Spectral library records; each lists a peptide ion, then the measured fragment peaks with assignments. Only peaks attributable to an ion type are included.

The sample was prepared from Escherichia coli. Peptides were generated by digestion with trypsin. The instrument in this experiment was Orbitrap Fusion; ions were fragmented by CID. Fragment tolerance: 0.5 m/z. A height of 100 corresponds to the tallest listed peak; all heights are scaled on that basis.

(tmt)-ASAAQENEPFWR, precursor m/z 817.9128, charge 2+
1030.5; I=100 <b8>,
605.3; I=80 <y4>,
809.1; I=75 <prec-18^2>,
787.3; I=38 <b6>,
1274.6; I=34 <b10>,
1334.5; I=27 <y11>,
848.4; I=24 <y6>,
1176.5; I=21 <y9>,
489.2; I=20 <y7^2>,
901.4; I=19 <b7>,
1105.4; I=19 <y8>,
658.4; I=18 <b5>,
1247.5; I=18 <y10>,
1460.6; I=15 <b11>,
530.3; I=15 <b4>,
361.1; I=14 <y2>,
388.1; I=13 <b2>,
977.4; I=12 <y7>,
1257.5; I=12 <b10-17>,
459.2; I=11 <b3>,
902.4; I=11 <b7 13C>,
301.1; I=10 <b1>,
734.3; I=9 <y5>,
1031.5; I=9 <b8 13C>,
1012.5; I=6 <b8-18>,
1088.5; I=6 <y8-17>,
606.1; I=5 <y4 13C>,
1275.5; I=5 <b10 13C>,
1335.6; I=5 <y11 13C>,
1432.6; I=5 <a11>,
1087.6; I=5 <y8-18>
Match probability: 99%

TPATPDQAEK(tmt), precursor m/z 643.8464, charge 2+
916.5; I=100 <y6>,
635.0; I=69 <prec-18^2>,
458.7; I=23 <y6^2>,
371.2; I=16 <b4>,
917.7; I=15 <y6 13C>,
1017.5; I=11 <y7>,
593.3; I=10 <y9^2>,
509.2; I=10 <y7^2>,
353.1; I=10 <b4-18>,
576.4; I=10 <y3>,
704.3; I=9 <y4>,
505.3; I=7 <y2>,
1088.6; I=6 <y8>,
376.3; I=5 <y1>,
583.1; I=5 <b6>,
270.1; I=5 <b3>,
252.1; I=5 <b3-18>,
819.4; I=4 <y5>,
488.3; I=3 <y2-17>,
343.3; I=3 <a4>,
911.4; I=3 <b9>,
544.8; I=2 <y8^2>,
782.3; I=2 <b8>,
764.3; I=2 <b8-18>
Match probability: 99%

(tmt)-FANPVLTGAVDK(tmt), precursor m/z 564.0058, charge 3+
550.9; I=100 <b9^2>,
600.5; I=87 <b10^2>,
491.3; I=52 <y2>,
590.3; I=28 <y3>,
506.3; I=25 <b8-18^2>,
376.3; I=18 <y1>,
486.7; I=15 <b7^2>,
658.1; I=11 <b11^2>,
515.2; I=10 <b8^2>,
661.4; I=8 <y4>,
718.4; I=6 <y5>,
871.4; I=5 <b6>,
492.2; I=5 <y2 13C>,
657.3; I=3 <y11^2>,
662.3; I=3 <y4 13C>
Match probability: 99%